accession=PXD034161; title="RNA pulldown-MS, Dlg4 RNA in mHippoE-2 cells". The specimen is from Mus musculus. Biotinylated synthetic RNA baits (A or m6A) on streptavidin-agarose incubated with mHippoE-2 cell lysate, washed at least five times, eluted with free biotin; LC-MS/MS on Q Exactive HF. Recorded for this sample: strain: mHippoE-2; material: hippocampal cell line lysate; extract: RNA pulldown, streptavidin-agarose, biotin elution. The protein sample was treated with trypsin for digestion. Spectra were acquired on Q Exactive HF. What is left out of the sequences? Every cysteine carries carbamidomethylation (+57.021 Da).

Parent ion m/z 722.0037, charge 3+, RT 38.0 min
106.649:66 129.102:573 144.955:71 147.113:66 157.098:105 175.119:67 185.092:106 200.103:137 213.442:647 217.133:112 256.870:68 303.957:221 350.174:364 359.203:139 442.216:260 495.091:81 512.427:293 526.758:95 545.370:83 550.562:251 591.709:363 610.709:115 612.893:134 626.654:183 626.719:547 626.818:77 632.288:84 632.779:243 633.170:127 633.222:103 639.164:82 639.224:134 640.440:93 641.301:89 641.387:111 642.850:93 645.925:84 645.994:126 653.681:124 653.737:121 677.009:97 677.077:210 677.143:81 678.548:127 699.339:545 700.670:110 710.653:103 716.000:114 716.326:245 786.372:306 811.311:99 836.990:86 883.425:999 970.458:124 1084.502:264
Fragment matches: 175.119 y1+, 350.174 y6++, 359.203 y3+, 442.216 y8++, 632.288 b11-H2O++, 632.779 b11-NH3++, 699.339 y6+, 700.670 parent-CH4SO+++, 716.000 parent-H2O+++, 716.326 parent-NH3+++, 786.372 y7+, 883.425 y8+, 970.458 y9+, 1084.502 y10+
Peptide: KTEM[Oxidation]DKSPFNSPSPQDSPR
Conf.: 90%
PTMs: oxidation on M4 | Calculated mass: 2162.9902 Da | Intensity explained: 37% | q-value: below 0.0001 | Protein match: Nuclear factor 1 C-type (Nfic, P70255) | Protein positions: 327-345 | Organism: Mus musculus | Measured neutral mass: 2162.989 Da